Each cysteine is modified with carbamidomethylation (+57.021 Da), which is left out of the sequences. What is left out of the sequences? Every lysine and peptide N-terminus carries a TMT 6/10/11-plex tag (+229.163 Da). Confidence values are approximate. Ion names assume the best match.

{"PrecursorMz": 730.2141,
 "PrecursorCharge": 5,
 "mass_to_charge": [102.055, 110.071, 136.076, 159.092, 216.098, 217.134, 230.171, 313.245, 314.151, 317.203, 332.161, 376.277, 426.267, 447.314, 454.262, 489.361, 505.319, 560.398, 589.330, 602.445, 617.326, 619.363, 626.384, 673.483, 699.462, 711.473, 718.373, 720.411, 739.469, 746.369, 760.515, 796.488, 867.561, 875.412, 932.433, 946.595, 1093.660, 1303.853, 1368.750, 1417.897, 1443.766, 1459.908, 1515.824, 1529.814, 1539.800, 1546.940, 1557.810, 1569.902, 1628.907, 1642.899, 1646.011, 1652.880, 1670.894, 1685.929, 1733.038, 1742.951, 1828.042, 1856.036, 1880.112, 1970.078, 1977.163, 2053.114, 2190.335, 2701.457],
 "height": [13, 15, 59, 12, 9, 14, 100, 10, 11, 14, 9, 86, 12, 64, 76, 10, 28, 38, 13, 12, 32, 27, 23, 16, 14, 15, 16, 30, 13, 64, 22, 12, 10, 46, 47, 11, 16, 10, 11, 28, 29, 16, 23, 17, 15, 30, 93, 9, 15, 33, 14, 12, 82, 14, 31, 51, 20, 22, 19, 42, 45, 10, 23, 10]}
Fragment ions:
  376.28 y1 +K
  447.31 y2 +A
  560.40 y3 +L
  673.48 y4 +L
  760.52 y5 +S
  946.60 y6 +W
  1303.85 y7 +K
  1417.90 y8 +N
  1546.94 y9 +E
  1646.01 y10 +V
  1733.04 y11 +S
  1880.11 y12 +F
  1977.16 y13 +P
  317.20 b1 +S
  454.26 b2 +H
  617.33 b3 +Y
  746.37 b4 +E
  875.41 b5 +E
  932.43 b6 +G
  1443.77 b9 +PGK
  1557.81 b10 +N
  1670.89 b11 +L
  2701.46 b18
  1539.80 b10-H2O
  1652.88 b11-H2O
  426.27 a2
  589.33 a3
  718.37 a4
  1529.81 a10
  1642.90 a11
  314.15 internal-PFS-H2O
  332.16 internal-PFS
  626.38 internal-PGKN
  739.47 internal-PGKNL
  102.06 immonium E
  110.07 immonium H
  136.08 immonium Y
  159.09 immonium W
  230.17 tag ion
Best hit: SHYEEGPGKNLPFSVENKWSLLAK
ID confidence: near certain
PTMs: only the fixed ones
Precursor mass error: +0.3 ppm
Intensity explained: 73%
Bond coverage: 21 of 23
Measured neutral mass: 3646.034 Da
Order taken from the database: P7-K9

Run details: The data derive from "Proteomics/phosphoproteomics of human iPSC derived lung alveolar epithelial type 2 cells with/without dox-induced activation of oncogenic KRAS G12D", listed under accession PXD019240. The sample was prepared from Homo sapiens. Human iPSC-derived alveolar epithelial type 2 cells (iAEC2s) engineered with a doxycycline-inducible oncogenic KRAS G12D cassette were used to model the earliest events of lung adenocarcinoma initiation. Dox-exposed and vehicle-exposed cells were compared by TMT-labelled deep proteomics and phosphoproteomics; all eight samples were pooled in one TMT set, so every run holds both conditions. Tryptic digestion, TMT 10-plex labelling of eight samples, pooling, basic reversed-phase HPLC into 12 fractions; each fraction analysed directly for proteome and after phosphopeptide enrichment; HCD on Q Exactive HF-X; MaxQuant/Andromeda peak lists. Experimental condition: strain: iPSC line with NKX2-1 GFP and SFTPC tdTomato reporters; material: iPSC-derived alveolar epithelial type 2 cells; genotype: doxycycline-inducible KRAS G12D in AAVS1; extract: whole proteome; tmt mix: doxycycline vs vehicle. Protease for the digest: trypsin. Instrument of acquisition: Q Exactive HF-X. Processing: isotope clusters collapsed and converted to charge 1; other peaks left as measured.